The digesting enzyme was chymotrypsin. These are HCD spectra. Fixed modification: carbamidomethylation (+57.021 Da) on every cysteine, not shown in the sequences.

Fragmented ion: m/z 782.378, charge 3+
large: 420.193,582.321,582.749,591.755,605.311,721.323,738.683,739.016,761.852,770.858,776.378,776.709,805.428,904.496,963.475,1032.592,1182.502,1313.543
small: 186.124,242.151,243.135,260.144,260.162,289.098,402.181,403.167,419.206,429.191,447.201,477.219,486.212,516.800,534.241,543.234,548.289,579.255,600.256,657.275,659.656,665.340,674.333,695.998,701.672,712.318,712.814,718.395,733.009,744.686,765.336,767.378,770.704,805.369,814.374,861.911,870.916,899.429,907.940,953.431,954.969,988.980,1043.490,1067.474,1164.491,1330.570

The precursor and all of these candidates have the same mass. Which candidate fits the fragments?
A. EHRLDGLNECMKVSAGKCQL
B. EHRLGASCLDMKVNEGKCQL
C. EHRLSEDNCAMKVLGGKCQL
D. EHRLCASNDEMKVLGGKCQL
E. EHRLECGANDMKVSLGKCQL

The answer is EHRLECGANDMKVSLGKCQL, option E.

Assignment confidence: 0.99
Fragment ions: 1182.502 [b10], 805.428 [y7], 591.755 [b10++], 776.709 [precursor-NH3+++], 904.496 [y8], 770.858 [b13++], 1313.543 [b11], 963.475 [b17++], 605.311 [y5], 721.323 [b12++], 420.193 [y3], 582.749 [b10-H2O++], 776.378 [precursor-H2O+++], 761.852 [b13-H2O++], 582.321 [y10++], 1032.592 [y9], 870.916 [b15++], 814.374 [b14++], 718.395 [y6], 242.151 [y2-H2O], 289.098 [internal-CQ], 953.431 [b8], 899.429 [b16++], 243.135 [y2-NH3], 657.275 [b11++], 665.340 [b5], 1043.490 [b18++], 712.814 [b12-NH3++], 861.911 [b15-H2O++], 1067.474 [b9], 260.162 [y2], 516.800 [y9++], 403.167 [y3-NH3], 712.318 [b12-H2O++], 186.124 [internal-GK], 402.181 [y3-H2O], 477.219 [b8++], 805.369 [b14-H2O++], 548.289 [y4], 534.241 [b9++], 260.144 [internal-MK], 954.969 [b17-NH3++], 1164.491 [b10-H2O]